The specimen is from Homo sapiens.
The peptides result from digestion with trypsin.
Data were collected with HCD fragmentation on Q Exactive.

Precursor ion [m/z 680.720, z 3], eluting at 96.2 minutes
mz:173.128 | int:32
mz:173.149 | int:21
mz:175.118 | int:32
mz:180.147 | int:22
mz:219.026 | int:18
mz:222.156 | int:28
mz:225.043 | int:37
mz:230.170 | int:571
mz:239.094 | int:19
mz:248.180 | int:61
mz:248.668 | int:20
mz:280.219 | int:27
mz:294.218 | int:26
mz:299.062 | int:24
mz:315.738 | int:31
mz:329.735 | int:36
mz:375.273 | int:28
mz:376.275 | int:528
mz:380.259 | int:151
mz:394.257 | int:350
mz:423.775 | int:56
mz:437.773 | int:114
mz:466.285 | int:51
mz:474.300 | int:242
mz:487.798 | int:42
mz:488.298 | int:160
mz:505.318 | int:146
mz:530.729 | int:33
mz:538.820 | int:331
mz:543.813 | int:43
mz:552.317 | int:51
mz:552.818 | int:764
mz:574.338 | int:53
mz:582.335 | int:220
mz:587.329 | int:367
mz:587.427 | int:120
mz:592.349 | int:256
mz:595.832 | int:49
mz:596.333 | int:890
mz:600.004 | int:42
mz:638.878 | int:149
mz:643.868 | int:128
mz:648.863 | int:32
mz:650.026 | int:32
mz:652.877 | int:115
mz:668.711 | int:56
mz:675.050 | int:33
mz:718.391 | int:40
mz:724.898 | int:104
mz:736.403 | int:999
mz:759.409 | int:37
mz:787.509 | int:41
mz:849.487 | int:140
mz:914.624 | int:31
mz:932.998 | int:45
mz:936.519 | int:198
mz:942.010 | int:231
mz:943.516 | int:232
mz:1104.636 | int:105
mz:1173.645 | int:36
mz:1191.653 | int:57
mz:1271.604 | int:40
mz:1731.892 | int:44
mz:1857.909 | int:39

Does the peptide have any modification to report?
Yes. Modification(s): a TMT 6/10/11-plex tag on the N-terminus, a TMT 6/10/11-plex tag on K1 and a TMT 6/10/11-plex tag on K13.

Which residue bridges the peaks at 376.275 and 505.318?
The spacing comes out at 129.043. That corresponds to glutamate (E), residue mass 129.043.

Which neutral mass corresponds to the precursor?
Taking the proton mass 1.00728 off the m/z and then multiplying by 3 gives 2039.138 Da.

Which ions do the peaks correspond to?
| m/z | ion |
|---|---|
| 230.170 | tag ion |
| 294.218 | b1^2+ |
| 329.735 | b2^2+ |
| 376.275 | y1 |
| 394.257 | b3^2+ |
| 437.773 | b4^2+ |
| 488.298 | b5^2+ |
| 505.318 | y2 |
| 543.813 | b6-18^2+ |
| 552.818 | b6^2+ |
| 574.338 | y3-18 |
| 587.329 | b7-18^2+ |
| 587.427 | b1 |
| 592.349 | y3 |
| 596.333 | b7^2+ |
| 643.868 | b8-18^2+ |
| 652.877 | b8^2+ |
| 718.391 | y5-18 |
| 724.898 | b10^2+ |
| 736.403 | y5 |
| 759.409 | b11-18^2+ |
| 787.509 | b3 |
| 849.487 | y6 |
| 936.519 | y7 |
| 1104.636 | b6 |
| 1173.645 | b7-18 |
| 1191.653 | b7 |

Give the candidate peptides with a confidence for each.
[TMT6plex]-K[TMT6plex]AESTESIGSSEK[TMT6plex]
Probability correct: 99%